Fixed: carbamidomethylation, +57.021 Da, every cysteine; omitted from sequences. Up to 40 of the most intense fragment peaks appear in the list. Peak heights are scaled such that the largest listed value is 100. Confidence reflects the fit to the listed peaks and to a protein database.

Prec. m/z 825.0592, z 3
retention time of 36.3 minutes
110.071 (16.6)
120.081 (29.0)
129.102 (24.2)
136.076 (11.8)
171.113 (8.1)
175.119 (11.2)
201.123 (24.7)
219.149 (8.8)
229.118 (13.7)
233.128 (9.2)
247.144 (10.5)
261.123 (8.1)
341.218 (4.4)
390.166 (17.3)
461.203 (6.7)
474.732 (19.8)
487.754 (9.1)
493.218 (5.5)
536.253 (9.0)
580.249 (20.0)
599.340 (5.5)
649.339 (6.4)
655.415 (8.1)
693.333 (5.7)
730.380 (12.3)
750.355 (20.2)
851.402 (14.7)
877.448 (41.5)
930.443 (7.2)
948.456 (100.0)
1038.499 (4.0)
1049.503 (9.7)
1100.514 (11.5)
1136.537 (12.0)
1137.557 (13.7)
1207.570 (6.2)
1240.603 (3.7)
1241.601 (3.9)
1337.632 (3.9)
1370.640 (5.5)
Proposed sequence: DILKEMFPYEASTPTGISASCR (prob. 0.99)
Molecular formula: C107H169N27O36S2
Share of listed intensity explained: 81%
Backbone bonds with an ion: 16 of 21
Protein match: Lamina-associated polypeptide 2, isoforms beta/gamma (TMPO, P42167)
Protein's organism: Homo sapiens
Peak labels:
110.071 (16.6) [n/a]
120.081 (29.0) [imm(F)]
129.102 (24.2) [n/a]
136.076 (11.8) [imm(Y)]
171.113 (8.1) [internal GI]
175.119 (11.2) [y1]
201.123 (24.7) [a2]
219.149 (8.8) [n/a]
229.118 (13.7) [b2]
233.128 (9.2) [internal PY-28]
247.144 (10.5) [n/a]
261.123 (8.1) [internal PY]
341.218 (4.4) [n/a]
390.166 (17.3) [internal PYE]
461.203 (6.7) [internal PYEA]
474.732 (19.8) [y9^2+]
487.754 (9.1) [b8^2+]
493.218 (5.5) [y4]
536.253 (9.0) [internal KEMF]
580.249 (20.0) [y5]
599.340 (5.5) [b5]
649.339 (6.4) [n/a]
655.415 (8.1) [n/a]
693.333 (5.7) [y6]
730.380 (12.3) [b6]
750.355 (20.2) [y7]
851.402 (14.7) [y8]
877.448 (41.5) [b7]
930.443 (7.2) [y9-18]
948.456 (100.0) [y9]
1038.499 (4.0) [n/a]
1049.503 (9.7) [y10]
1100.514 (11.5) [n/a]
1136.537 (12.0) [y11]
1137.557 (13.7) [b9]
1207.570 (6.2) [y12]
1240.603 (3.7) [n/a]
1241.601 (3.9) [n/a]
1337.632 (3.9) [b11]
1370.640 (5.5) [n/a]

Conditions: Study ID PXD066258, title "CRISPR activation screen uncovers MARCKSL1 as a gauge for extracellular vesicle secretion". Sample: Homo sapiens. TurboID streptavidin pull-down gel bands; reduction, alkylation, in-gel trypsin digestion. The digestion used trypsin. Fragmentation method: HCD.